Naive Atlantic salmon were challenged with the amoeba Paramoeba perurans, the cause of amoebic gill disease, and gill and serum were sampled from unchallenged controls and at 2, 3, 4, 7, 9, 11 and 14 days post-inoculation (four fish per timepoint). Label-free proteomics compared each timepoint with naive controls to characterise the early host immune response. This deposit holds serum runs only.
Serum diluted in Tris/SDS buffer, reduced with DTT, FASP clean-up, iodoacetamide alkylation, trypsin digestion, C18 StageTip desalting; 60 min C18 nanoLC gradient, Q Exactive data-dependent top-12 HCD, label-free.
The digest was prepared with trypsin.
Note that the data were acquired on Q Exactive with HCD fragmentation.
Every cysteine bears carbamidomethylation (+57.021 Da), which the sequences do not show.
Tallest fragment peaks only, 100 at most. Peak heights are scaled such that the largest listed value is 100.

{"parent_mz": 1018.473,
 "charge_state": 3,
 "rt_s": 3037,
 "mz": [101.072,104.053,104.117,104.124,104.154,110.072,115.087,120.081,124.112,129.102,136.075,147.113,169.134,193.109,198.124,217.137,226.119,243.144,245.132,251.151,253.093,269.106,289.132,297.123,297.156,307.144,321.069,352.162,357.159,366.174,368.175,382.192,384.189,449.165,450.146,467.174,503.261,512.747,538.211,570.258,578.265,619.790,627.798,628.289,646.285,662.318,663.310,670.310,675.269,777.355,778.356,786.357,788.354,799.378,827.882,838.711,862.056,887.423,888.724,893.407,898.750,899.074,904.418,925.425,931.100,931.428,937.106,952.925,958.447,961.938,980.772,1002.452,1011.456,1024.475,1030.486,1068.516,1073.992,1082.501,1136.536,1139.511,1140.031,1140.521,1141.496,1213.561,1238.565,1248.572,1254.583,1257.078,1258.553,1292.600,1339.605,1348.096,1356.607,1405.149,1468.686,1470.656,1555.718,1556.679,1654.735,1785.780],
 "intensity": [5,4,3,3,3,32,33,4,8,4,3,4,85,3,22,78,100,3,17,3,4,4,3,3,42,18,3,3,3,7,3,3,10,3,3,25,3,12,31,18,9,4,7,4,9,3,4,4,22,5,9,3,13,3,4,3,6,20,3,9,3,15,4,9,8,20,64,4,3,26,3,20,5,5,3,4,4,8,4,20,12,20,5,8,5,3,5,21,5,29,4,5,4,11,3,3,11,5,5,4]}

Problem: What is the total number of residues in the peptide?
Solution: Its length is 26 residues.

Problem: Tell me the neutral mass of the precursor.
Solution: 3052.397 Da. Working: subtract the proton mass 1.00728 from the m/z, then multiply by 3.

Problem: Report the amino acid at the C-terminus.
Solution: Lysine [K].

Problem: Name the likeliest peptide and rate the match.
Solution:
* IMPQASFDQLHMVSETVHDVLHACCK (confidence 99%)

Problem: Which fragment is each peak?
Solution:
ion	m/z
imm Q	101.072
imm M	104.053
imm H	110.072
imm F	120.081
y1-H2O	129.102
y1	147.113
internal PQ-CO	198.124
a2	217.137
internal PQ	226.119
b2	245.132
internal LH	251.151
internal HD	253.093
internal HM	269.106
y2-H2O	289.132
internal PQA	297.156
y2	307.144
internal CC	321.069
internal VHD	352.162
internal MPQ	357.159
internal HMV	368.175
internal LHM	382.192
internal PQAS	384.189
y3-H2O	449.165
y3-NH3	450.146
y3	467.174
y4	538.211
y9^2	570.258
y10^2	619.790
internal PQASFD	646.285
y11^2	670.310
y5	675.269
y13^2	778.356
y6	788.354
y14^2	827.882
y7	887.423
y15^2	893.407
y24^3	937.106
y16-H2O^2	952.925
y16^2	961.938
y8	1002.452
y18-NH3^2	1073.992
y18^2	1082.501
y9	1139.511
y19^2	1140.031
y9 13C	1140.521
y20^2	1213.561
y10	1238.565
y21-NH3^2	1248.572
y21^2	1257.078
y22^2	1292.600
y11	1339.605
y23-NH3^2	1348.096
y23^2	1356.607
y24^2	1405.149
y12	1468.686
y25^2	1470.656
y13	1555.718
y14	1654.735
y15	1785.780